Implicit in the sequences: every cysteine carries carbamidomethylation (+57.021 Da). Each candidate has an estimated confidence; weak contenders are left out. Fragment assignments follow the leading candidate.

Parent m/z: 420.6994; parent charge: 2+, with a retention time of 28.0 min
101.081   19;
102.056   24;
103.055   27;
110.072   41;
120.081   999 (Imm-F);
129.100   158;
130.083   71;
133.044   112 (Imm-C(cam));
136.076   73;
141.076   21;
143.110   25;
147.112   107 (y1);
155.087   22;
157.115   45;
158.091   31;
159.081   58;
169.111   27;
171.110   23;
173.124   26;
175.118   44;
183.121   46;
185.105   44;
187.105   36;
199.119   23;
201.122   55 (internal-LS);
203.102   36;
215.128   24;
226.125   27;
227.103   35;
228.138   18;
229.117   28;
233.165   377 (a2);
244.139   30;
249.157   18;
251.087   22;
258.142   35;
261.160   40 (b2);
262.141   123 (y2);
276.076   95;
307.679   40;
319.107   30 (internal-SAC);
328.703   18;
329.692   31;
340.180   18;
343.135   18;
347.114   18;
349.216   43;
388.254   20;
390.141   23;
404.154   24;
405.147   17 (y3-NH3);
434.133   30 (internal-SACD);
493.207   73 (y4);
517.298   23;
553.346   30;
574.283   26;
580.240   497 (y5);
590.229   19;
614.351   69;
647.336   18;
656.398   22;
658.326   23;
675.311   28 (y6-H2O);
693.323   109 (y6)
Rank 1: FLSACDK, probability 95%
Modifications: only the fixed ones
Chemical formula: C36H57N9O12S
Intensity explained: 60%
Measured neutral mass: 839.384 Da
Termini: one end was not made by the enzyme
Residues whose order the peaks leave open: A4-C5

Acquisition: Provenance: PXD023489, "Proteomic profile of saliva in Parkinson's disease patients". The sample was taken from Homo sapiens. Recorded for this sample: material: saliva. The protease here was trypsin. For these measurements the instrument was Q Exactive.